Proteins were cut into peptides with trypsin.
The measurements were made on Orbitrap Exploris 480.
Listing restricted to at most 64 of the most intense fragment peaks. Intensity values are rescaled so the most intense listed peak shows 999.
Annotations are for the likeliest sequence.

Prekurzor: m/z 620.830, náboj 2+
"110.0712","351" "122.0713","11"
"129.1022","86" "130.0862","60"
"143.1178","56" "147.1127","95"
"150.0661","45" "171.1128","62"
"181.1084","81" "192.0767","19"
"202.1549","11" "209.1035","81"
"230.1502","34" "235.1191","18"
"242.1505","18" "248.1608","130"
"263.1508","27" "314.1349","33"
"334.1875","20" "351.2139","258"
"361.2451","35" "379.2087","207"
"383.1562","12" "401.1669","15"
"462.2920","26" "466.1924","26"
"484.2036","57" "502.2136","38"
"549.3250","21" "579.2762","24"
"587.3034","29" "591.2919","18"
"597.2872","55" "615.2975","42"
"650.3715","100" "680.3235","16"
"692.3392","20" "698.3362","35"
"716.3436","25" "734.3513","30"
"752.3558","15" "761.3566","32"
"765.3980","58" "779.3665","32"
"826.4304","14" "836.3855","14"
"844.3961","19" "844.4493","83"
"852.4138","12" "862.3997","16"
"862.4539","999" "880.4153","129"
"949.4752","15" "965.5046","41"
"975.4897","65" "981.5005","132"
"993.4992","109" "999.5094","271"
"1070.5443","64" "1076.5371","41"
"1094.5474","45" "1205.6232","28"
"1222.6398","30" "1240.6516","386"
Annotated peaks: 147.11 is y1 +K; 248.16 is y2 +T; 361.25 is y3 +L; 462.29 is y4 +T; 549.33 is y5 +S; 650.37 is y6 +T; 765.40 is y7 +D; 862.45 is y8 +P; 999.51 is y9 +H; 1070.54 is y10 +A; 171.11 is b2 +GL; 242.15 is b3 +A; 379.21 is b4 +H; 591.29 is b6 +PD; 692.34 is b7 +T; 779.37 is b8 +S; 880.42 is b9 +T; 993.50 is b10 +L; 1094.55 is b11 +T; 129.10 is y1-H2O; 130.09 is y1-NH3; 230.15 is y2-H2O; 981.50 is y9-H2O; 761.36 is b8-H2O; 862.40 is b9-H2O; 975.49 is b10-H2O; 1076.54 is b11-H2O; 143.12 is a2; 351.21 is a4; 965.50 is a10; 1240.65 is prec; 181.11 is int AH-CO; 209.10 is int AH; 235.12 is int HP; 314.13 is int PDT; 401.17 is int PDTS; 502.21 is int PDTST; 615.30 is int PDTSTL; 110.07 is immonium H
ID: GLAHPDTSTLTK
Reliability: 0.99
Monoisotopic mass: 1239.6459 Da
Intensity explained: 87%
Bonds covered: 10 of 11
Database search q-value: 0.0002
Specificity: one end was not made by the enzyme
Stretches of unproven order: G1-L2